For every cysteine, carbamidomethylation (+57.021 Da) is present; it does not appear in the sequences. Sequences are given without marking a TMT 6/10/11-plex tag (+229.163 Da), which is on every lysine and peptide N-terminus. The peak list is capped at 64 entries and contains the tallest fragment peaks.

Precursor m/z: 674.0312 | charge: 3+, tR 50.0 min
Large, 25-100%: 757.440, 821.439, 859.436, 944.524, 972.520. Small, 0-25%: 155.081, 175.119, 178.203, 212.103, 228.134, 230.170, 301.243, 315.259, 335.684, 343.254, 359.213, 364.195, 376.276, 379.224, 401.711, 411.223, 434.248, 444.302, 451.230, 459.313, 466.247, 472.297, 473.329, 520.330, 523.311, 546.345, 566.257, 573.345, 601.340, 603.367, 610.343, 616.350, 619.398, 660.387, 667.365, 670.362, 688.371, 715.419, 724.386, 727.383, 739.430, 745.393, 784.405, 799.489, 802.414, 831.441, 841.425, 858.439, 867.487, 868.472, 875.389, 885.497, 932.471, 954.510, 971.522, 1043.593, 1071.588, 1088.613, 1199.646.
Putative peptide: LEESGGGLVQPGGSM[+15.9949]K
Estimated confidence: 90%
Other possibilities: IEESGGGLVQPGGSM[+15.9949]K, 10%
PTMs: oxidation on M15 | Molecular formula: C80[13C]8H148N20[15N]2O29S | Precursor mass error: +0.3 ppm | Bond coverage: 15 of 15 | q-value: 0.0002 | Neutral mass: 2019.072 Da | Order not fixed by the main ion series: none
Interpreted peaks (best match): 376.276 -> y1 | 523.311 -> y2 | 610.343 -> y3 | 667.365 -> y4 | 724.386 -> y5 | 821.439 -> y6 | 411.223 -> y6^2 | 343.254 -> b1 | 472.297 -> b2 | 601.340 -> b3 | 688.371 -> b4 | 745.393 -> b5 | 802.414 -> b6 | 859.436 -> b7 | 972.520 -> b8 | 1071.588 -> b9 | 1199.646 -> b10 | 459.313 -> y2-CH4SO | 546.345 -> y3-CH4SO | 603.367 -> y4-CH4SO | 660.387 -> y5-CH4SO | 757.440 -> y6-CH4SO | 379.224 -> y6-CH4SO^2 | 885.497 -> y7-CH4SO | 932.471 -> y7-NH3 | 466.247 -> y7-H2O^2 | 670.362 -> b4-H2O | 727.383 -> b5-H2O | 784.405 -> b6-H2O | 841.425 -> b7-H2O | 954.510 -> b8-H2O | 315.259 -> a1 | 444.302 -> a2 | 573.345 -> a3 | 831.441 -> a7 | 944.524 -> a8 | 1043.593 -> a9 | 155.081 -> internal PG | 212.103 -> internal PGG | 228.134 -> internal VQ | 230.170 -> cleaved tag

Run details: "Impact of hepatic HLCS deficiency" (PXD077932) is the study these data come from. Derived from Mus musculus. Sample details: run type: fraction series; material: liver; genotype: Hlcs floxed; time: 24 h fasted; tmt mix: eGFP-injected control and iCre-injected Hlcs liver knockout; fraction: 13. Proteins were subjected to digestion with trypsin. Acquisition: HCD on Orbitrap Fusion Lumos.